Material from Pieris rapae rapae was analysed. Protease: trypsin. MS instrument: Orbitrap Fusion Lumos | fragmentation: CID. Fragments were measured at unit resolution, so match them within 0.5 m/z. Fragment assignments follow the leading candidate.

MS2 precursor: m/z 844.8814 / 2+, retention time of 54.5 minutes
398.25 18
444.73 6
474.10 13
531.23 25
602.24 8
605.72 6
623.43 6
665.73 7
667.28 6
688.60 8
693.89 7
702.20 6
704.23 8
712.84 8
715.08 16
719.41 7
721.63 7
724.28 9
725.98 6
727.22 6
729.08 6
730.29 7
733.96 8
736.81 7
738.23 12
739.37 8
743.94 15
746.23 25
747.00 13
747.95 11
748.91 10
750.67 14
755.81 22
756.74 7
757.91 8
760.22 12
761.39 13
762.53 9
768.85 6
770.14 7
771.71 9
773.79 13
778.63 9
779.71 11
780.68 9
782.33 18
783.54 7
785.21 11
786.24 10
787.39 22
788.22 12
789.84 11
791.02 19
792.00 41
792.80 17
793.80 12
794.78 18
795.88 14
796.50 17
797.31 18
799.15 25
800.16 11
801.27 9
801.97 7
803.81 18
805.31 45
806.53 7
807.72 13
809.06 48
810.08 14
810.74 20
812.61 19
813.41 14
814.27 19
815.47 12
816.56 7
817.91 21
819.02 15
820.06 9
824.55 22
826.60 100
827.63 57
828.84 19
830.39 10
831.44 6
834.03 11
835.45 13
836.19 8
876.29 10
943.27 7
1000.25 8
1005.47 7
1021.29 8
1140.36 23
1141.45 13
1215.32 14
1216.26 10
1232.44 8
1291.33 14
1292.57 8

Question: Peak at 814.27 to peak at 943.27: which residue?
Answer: The match is glutamate (E): gap 129.00, residue mass 129.04.

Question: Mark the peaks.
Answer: 474.10 [y(4)+] | 531.23 [y(5)+ +G] | 602.24 [y(6)+ +A] | 746.23 [y(8)+ +GS] | 1232.44 [y(12)+] | 715.08 [b(7)+] | 814.27 [b(8)+ +V] | 943.27 [b(9)+ +E] | 1000.25 [b(10)+ +G] | 797.31 [b(8)-NH3+] | 1140.36 [b(12)-H2O+] | 1141.45 [b(12)-H2O+ isotope]

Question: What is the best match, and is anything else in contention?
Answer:
1. [Acetyl]-AGNTAEEVEGSAGPETK - confident

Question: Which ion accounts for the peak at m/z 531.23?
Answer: The ion observed at m/z 531.23 is y(5)+. It represents the last 5 residues (GPETK), charge 1+.

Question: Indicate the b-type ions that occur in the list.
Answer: b7, b8, b9 and b10.

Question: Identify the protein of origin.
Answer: eIF-4F 25 kDa subunit (PIBRA_LOCUS2128, A0A9P0X4C2, Pieris brassicae), residues 2 to 18.